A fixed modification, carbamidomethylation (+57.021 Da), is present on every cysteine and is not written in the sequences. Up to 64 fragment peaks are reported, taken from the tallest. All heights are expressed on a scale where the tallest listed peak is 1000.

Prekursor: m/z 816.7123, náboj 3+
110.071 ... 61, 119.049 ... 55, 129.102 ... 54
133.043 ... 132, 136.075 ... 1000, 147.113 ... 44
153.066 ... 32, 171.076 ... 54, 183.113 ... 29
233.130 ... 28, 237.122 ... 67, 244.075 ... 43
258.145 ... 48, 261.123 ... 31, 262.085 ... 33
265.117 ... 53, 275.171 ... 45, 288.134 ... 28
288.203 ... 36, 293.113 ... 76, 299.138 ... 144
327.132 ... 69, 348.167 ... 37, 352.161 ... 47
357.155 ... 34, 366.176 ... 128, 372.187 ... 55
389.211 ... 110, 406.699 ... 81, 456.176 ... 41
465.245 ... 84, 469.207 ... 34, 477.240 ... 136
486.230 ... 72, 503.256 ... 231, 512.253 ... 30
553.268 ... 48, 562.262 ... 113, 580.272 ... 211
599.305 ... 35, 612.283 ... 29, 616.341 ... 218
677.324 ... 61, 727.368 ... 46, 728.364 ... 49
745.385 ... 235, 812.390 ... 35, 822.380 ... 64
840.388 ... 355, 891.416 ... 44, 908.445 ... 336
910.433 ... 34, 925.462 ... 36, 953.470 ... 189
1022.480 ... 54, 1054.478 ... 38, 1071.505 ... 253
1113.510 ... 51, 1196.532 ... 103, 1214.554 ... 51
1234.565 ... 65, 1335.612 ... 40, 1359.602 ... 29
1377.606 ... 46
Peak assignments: imm. H = 110.07, y1-H2O = 129.10, imm. C(cam) = 133.04, imm. Y = 136.08, y1 = 147.11, b4(2+) = 233.13, int. TY-CO = 237.12, int. CT-H2O = 244.08, y2-NH3 = 258.15, int. PY = 261.12, int. CT = 262.09, int. TY = 265.12, y2 = 275.17, int. YE = 293.11, int. YY-CO = 299.14, int. YY = 327.13, b3-H2O = 348.17, int. HVD = 352.16, b3 = 366.18, y3-NH3 = 372.19, y3 = 389.21, int. YYE = 456.18, b4 = 465.25, b8(2+) = 477.24, y4-NH3 = 486.23, y4 = 503.26, b5-H2O = 562.26, b5 = 580.27, y5 = 616.34, b6 = 677.32, y6-H2O = 727.37, y6-NH3 = 728.36, y6 = 745.39, a7 = 812.39, b7-H2O = 822.38, b7 = 840.39, y7-NH3 = 891.42, y7 = 908.45, b8 = 953.47, y8-NH3 = 1054.48, y8 = 1071.51, b9 = 1113.51, b10-H2O = 1196.53, b10 = 1214.55, y9 = 1234.57, y10 = 1335.61, b11-H2O = 1359.60, b11 = 1377.61
Match: EVHVDPYLCTYYYEINNQK, 99%
Monoisotopic mass: 2447.1104 Da
Error: +1.9 ppm
Matched intensity: 89%
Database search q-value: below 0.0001
Precursor neutral mass: 2447.115 Da
Stretches of unproven order: E1-H3

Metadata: Proteolytic enzyme: trypsin. The instrument in this experiment was Q Exactive; ions were fragmented by HCD.